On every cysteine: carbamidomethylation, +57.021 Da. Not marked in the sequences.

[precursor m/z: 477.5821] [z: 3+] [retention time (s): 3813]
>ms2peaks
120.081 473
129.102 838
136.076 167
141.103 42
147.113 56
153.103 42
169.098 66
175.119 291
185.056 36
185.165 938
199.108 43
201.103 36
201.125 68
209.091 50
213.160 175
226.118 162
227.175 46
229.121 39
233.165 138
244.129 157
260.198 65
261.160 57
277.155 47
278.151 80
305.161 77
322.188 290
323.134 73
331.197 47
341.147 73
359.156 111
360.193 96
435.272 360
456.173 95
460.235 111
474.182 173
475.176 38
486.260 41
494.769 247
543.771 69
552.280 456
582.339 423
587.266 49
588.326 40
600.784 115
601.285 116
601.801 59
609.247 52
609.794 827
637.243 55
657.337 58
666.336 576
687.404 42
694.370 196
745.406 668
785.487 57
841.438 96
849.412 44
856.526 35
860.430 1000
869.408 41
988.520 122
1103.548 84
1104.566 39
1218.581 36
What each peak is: 120.081 Imm-F, 136.076 Imm-Y, 175.119 y1, 185.165 a2, 201.125 internal LD-CO, 213.160 b2, 229.121 internal LD, 233.165 internal FL-CO, 244.129 internal DK, 261.160 internal FL, 277.155 b5-H2O^2+, 305.161 y2-NH3, 322.188 y2, 359.156 internal DDK, 435.272 y3, 474.182 internal DDKD, 494.769 y7^2+, 543.771 y8-NH3^2+, 552.280 y8^2+, 582.339 y4, 600.784 y9-H2O^2+, 601.285 y9-NH3^2+, 609.794 y9^2+, 657.337 y10-H2O^2+, 666.336 y10^2+, 745.406 y5, 860.430 y6, 988.520 y7, 1103.548 y8, 1218.581 y9
Candidate: VLDDKDYFLFR
P(correct): 99%
Theoretical neutral mass: 1429.7242 Da; Precursor error: +0.2 ppm; Bonds covered: 10 of 10; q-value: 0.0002; Neutral mass: 1429.724 Da; Order not shown by the fragments: none

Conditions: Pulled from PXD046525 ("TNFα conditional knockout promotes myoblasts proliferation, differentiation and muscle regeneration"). The analysed material came from Mus musculus. Proteolytic enzyme: trypsin. Acquisition details: instrument Orbitrap Exploris 480, fragmentation HCD.